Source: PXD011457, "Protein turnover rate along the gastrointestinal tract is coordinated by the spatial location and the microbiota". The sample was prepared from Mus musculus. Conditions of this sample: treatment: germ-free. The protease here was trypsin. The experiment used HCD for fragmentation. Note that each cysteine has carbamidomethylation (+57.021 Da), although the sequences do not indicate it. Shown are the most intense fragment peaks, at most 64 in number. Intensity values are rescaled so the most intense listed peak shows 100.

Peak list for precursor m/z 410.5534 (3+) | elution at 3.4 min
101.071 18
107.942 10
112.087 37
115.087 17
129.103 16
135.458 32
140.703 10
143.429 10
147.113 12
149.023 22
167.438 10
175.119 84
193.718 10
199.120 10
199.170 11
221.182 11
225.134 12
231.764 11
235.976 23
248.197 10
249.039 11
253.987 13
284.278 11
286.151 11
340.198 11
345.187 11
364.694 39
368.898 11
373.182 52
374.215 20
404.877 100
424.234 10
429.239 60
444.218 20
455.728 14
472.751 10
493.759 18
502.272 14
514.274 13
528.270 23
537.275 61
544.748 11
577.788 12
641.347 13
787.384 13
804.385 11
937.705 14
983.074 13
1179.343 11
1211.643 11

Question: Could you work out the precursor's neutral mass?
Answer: Computed: 1228.638 Da. Method: (m/z − 1.00728) × 3.

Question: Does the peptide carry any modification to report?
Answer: None.

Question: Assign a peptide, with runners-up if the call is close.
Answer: RSEAQRQAQR
Certainty: 99%

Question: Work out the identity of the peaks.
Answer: imm. Q 101.071, imm. R-NH3 112.087, y1+ 175.119, y2-NH3+ 286.151, a3+ 345.187, b6++ 364.694, b3+ 373.182, y3+ 374.215, parent-NH3+++ 404.877, y7++ 429.239, b4+ 444.218, b8-NH3++ 455.728, y8++ 493.759, y4+ 502.272, b9++ 528.270, y9++ 537.275, y5-NH3+ 641.347

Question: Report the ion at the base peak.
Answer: It is parent-NH3+++ at m/z 404.877: the whole peptide after loss of ammonia.

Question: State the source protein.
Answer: Valine--tRNA ligase (Vars1, Q9Z1Q9), residues 1207 to 1216.

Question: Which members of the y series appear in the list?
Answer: y1, y3, y4, y7, y8 and y9.

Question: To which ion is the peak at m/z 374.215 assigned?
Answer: It is y3+ at m/z 374.215: the last 3 residues (AQR), charge 1+.